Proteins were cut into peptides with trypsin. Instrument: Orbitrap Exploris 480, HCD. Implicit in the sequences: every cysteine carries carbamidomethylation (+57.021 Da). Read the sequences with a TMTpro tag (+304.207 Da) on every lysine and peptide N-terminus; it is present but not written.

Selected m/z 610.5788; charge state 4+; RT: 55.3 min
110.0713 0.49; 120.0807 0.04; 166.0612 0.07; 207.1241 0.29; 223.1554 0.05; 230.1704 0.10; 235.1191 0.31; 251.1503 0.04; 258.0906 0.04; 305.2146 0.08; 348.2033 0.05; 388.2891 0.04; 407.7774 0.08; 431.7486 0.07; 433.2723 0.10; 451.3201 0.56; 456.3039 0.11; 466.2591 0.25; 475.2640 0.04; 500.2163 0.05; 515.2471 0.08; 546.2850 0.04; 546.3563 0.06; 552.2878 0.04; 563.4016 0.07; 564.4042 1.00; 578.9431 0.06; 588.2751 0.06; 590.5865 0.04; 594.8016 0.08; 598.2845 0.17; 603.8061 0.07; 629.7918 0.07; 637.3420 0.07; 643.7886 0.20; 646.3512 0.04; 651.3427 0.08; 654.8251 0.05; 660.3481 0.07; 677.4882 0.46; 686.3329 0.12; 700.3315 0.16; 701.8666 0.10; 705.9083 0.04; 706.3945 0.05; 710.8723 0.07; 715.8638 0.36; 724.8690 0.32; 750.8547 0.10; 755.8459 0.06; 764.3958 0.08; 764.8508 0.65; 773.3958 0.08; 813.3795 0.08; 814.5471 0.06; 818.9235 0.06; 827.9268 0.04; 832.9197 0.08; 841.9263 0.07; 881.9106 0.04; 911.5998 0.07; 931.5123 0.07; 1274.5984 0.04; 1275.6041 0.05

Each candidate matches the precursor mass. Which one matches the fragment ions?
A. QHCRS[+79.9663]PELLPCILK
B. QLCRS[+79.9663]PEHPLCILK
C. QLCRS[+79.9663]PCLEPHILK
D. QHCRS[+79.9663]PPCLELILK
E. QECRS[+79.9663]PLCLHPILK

Option C: QLCRS[+79.9663]PCLEPHILK. Ion types: b and y; matched: 6 for A, 11 for B, 19 for C, 6 for D and 9 for E.

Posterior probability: 99%
Ions assigned: y1+ = 451.3201, y2+ = 564.4042, y3+ = 677.4882, y4+ = 814.5471, y4++ = 407.7774, y5+ = 911.5998, y5++ = 456.3039, y9++ = 705.9083, b1+ = 433.2723, b2+ = 546.3563, b3+ = 706.3945, b4++ = 431.7486, b5++ = 515.2471, b7++ = 643.7886, b8++ = 700.3315, b9++ = 764.8508, b10++ = 813.3795, b11++ = 881.9106, b11+++ = 588.2751, b5-H3PO4+ = 931.5123, b5-H3PO4++ = 466.2591, b7-H3PO4++ = 594.8016, b8-H3PO4++ = 651.3427, b9-H3PO4++ = 715.8638, b9-H2O++ = 755.8459, b10-H3PO4++ = 764.3958, b11-H3PO4++ = 832.9197, int. PH-CO = 207.1241, int. HI-CO = 223.1554, int. PH = 235.1191, int. HI = 251.1503, int. PC = 258.0906, int. PHI = 348.2033, int. PCLE = 500.2163, imm. H = 110.0713, intact tag = 305.2146